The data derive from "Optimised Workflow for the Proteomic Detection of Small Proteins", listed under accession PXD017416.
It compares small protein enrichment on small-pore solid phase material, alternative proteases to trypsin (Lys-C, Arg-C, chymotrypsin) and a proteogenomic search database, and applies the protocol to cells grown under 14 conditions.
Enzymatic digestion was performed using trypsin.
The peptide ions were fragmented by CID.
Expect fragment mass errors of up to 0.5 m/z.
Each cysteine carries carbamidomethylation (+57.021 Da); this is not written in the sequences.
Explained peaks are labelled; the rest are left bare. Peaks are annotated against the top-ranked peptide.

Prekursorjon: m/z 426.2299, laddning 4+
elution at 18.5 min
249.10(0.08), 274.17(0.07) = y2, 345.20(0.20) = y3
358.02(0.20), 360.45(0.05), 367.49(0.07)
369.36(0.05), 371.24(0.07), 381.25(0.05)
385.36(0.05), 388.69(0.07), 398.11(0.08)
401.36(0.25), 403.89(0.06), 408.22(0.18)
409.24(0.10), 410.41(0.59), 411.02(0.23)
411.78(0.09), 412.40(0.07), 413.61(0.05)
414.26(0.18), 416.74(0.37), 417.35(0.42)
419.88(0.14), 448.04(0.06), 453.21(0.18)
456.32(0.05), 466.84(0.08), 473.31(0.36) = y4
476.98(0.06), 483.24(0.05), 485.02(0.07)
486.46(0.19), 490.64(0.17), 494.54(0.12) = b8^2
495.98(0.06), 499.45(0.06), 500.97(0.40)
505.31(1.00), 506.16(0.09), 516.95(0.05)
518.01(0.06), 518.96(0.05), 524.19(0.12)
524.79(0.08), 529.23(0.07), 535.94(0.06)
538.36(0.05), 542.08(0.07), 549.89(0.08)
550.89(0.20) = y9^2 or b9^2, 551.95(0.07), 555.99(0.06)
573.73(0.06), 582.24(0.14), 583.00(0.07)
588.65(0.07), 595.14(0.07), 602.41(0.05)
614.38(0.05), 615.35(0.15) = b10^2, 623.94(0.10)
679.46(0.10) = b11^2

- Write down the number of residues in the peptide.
  Residue count: 14.

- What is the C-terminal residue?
  R, that is, arginine.

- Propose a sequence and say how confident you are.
  MKEVNKEQIEQAVR (confidence 99%)

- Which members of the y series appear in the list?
  y2, y3 and y4.